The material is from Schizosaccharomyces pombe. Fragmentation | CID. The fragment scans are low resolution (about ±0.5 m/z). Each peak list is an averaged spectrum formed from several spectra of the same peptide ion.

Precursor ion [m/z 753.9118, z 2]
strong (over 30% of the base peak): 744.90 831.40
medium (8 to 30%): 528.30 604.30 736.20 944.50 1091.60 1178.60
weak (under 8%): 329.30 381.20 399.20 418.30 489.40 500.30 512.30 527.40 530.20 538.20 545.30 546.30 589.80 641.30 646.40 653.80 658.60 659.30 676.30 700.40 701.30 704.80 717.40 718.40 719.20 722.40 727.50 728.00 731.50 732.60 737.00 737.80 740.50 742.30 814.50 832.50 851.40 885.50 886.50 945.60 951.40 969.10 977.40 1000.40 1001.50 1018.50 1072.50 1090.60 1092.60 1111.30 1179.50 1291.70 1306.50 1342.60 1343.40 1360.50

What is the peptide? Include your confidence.
QSLSFINLDASALK
Estimated confidence: confident, 99%
Could also be: none

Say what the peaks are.
418.30: y4, 489.40: y5, 604.30: y6, 717.40: y7, 831.40: y8, 944.50: y9, 1091.60: y10, 1178.60: y11, 1291.70: y12, 646.40: y12^2+, 1018.50: b9, 659.30: b6-NH3, 886.50: b8-NH3, 1000.40: b9-H2O, 744.90: parent-H2O^2+, 718.40: y7 iso1, 832.50: y8 iso1, 945.60: y9 iso1, 1092.60: y10 iso1, 1179.50: y11 iso1

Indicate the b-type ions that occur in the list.
b9.

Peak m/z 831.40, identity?
Assignment for m/z 831.40: y8, i.e. the last 8 residues (NLDASALK), charge 1+.

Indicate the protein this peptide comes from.
Probable sulfite reductase [NADPH] flavoprotein component (SPCC584.01c, Q09878), residues 547 to 560.

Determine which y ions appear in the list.
y4, y5, y6, y7, y8, y9, y10, y11 and y12.